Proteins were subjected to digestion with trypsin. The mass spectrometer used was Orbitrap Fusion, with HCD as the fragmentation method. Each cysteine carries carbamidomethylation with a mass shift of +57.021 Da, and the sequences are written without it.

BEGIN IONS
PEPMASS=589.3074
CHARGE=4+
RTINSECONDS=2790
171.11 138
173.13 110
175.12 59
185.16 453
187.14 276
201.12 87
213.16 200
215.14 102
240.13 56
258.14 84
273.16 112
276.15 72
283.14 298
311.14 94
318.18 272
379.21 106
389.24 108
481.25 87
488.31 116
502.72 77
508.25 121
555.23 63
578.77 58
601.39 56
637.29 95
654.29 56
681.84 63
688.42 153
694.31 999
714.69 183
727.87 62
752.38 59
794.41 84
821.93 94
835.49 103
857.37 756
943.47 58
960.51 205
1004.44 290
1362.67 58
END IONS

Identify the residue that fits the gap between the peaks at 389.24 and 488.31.
The observed gap, 99.07, agrees with the residue mass of valine (V), 99.07.

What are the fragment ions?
{"185.16": "a(2)", "213.16": "b(2)", "714.69": "y(19)^3+", "688.42": "y(6)", "488.31": "y(4)", "389.24": "y(3)", "835.49": "y(7)", "794.41": "y(14)^2+", "258.14": "y(2)-H2O", "276.15": "y(2)", "681.84": "y(12)^2+", "752.38": "y(20)^3+", "1362.67": "y(12)", "601.39": "y(5)"}

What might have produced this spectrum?
- VLASVCHPKPGDEEFSIVLEK - 0.99

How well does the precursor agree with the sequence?
Error in ppm: +0.7 (calculated m/z 589.3070).

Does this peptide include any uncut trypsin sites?
None were missed.

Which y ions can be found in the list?
y2, y3, y4, y5, y6, y7, y12, y14, y19 and y20.

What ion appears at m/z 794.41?
It is y(14)^2+ at m/z 794.41: the last 14 residues (PKPGDEEFSIVLEK), charge 2+.